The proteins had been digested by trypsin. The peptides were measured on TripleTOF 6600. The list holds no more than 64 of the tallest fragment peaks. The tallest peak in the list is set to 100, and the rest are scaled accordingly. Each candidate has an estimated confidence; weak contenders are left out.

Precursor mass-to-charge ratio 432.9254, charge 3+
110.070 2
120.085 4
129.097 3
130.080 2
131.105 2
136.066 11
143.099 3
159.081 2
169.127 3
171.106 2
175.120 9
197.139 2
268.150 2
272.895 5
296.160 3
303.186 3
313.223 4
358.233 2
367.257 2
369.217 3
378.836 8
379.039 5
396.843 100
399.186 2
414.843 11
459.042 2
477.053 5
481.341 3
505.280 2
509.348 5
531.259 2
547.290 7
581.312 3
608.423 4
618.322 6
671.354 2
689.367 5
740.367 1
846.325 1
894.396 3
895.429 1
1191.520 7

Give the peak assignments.
y1: 175.120
y5: 547.290
y6: 618.322
b5: 509.348
y7: 689.367
b6: 608.423
b3: 313.223
y7-H2O: 671.354
b11++: 505.280

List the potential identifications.
KLAPVVAADGSLR
ID confidence: 99%

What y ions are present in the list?
y1, y5, y6 and y7.